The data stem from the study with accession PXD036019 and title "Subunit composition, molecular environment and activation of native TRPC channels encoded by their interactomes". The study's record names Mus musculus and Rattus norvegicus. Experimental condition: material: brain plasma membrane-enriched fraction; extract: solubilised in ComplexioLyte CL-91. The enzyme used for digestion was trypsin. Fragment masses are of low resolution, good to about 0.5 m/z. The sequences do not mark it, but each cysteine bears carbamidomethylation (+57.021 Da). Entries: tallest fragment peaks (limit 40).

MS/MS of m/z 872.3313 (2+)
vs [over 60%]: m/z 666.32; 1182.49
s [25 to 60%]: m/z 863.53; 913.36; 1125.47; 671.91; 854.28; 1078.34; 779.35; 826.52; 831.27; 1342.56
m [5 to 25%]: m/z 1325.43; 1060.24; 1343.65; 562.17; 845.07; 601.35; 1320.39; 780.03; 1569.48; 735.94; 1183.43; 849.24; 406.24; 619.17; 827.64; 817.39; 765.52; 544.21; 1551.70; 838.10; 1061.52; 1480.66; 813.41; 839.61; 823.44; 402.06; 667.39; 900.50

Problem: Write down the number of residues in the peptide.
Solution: It contains 16 residues.

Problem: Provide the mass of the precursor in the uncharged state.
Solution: By the relation M = (m/z − 1.00728) × 2, M is 1742.648 Da.

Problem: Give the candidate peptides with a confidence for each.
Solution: ADSGACGPDSCPYCAR
Confidence: 99%
Other candidates: -

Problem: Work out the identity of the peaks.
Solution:
mz,ion
402.06,b5
406.24,y3
544.21,b6-H2O
562.17,b6
601.35,b7-H2O
619.17,b7
666.32,y5
667.39,y5 isotope
671.91,y11++
735.94,y13++
779.35,y14++
813.41,b9-H2O
826.52,y6
827.64,y6 isotope
831.27,b9
863.53,p-H2O++
900.50,b10-H2O
913.36,y7
1060.24,b11-H2O
1078.34,b11
1125.47,y9
1182.49,y10
1183.43,y10 isotope
1320.39,b13-H2O
1325.43,y11-NH3
1342.56,y11
1343.65,y11 isotope
1480.66,b14-H2O
1551.70,b15-H2O
1569.48,b15

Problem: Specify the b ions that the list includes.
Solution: b5, b6, b7, b9, b11 and b15.